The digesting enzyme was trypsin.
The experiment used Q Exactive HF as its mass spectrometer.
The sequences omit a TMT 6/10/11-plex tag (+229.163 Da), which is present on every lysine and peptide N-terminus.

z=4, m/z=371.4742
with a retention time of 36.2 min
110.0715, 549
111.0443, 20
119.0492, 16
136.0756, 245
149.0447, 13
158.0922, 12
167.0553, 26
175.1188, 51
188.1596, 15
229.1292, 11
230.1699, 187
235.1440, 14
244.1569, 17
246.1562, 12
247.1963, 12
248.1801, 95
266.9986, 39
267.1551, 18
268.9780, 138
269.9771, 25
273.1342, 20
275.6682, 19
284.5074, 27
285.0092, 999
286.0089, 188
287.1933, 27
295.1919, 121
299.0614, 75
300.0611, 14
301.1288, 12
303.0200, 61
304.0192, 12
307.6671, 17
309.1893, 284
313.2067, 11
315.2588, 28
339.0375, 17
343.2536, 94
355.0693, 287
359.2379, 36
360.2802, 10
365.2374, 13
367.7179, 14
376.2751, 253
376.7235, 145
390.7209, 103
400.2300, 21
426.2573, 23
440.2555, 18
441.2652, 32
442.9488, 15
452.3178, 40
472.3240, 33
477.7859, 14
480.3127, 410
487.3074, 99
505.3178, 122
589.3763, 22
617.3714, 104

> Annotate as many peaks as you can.
376.2751: y1 +K
505.3178: y2 +E
343.2536: b1 +I
480.3127: b2 +H
617.3714: b3 +H
309.1893: b3^2
390.7209: b4^2 +Y
440.2555: b5^2 +V
487.3074: y2-H2O
244.1569: y2-H2O^2
315.2588: a1
452.3178: a2
589.3763: a3
273.1342: HY-CO internal
301.1288: HY internal
110.0715: immonium H
136.0756: immonium Y
230.1699: cleaved tag

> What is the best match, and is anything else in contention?
IHHYVVEK
P(correct): 99%
Alternatives: -

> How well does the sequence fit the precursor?
The calculated value is m/z 371.4763, and the resulting error is -5.6 ppm.

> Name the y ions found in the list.
y1 and y2.

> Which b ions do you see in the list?
b1, b2, b3, b4 and b5.